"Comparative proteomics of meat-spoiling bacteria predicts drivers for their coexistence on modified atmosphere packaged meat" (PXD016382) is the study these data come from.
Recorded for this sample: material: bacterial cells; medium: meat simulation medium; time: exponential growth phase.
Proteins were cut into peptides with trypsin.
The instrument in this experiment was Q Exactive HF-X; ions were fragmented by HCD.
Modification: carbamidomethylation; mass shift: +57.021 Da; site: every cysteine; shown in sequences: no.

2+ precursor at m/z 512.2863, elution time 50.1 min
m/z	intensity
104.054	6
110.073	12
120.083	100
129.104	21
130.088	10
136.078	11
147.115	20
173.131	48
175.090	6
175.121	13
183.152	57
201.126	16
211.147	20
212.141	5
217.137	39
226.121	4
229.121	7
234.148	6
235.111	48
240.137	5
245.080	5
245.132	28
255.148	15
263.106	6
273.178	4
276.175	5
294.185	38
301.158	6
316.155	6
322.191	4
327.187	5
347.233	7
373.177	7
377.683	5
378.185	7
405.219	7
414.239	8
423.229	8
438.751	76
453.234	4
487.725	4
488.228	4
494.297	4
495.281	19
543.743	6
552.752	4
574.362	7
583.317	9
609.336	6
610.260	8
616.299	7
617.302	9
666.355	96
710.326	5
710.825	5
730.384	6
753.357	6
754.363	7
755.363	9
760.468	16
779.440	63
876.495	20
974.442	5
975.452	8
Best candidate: FPIGSVEFK
ID confidence: 99%
Modified residues: none | Calculated monoisotopic mass: 1022.5437 Da | Precursor error: +14.0 ppm | Intensity explained: 64% | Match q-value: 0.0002
Matched peaks: Imm-F 120.083, y6+ 666.355, y8++ 438.751, y7+ 779.440, int(PI-CO) 183.152, a2+ 217.137, y2+ 294.185, b2+ 245.132, y1-H2O+ 129.104, int(PI) 211.147, y1+ 147.115, y8+ 876.495, int(VE-CO) 201.126, y1-NH3+ 130.088, int(PIGSVE) 583.317, y3+ 423.229, y3-H2O+ 405.219, int(VE) 229.121, int(GSVE) 373.177, y5+ 609.336, b7+ 730.384, int(SVE) 316.155, y2-H2O+ 276.175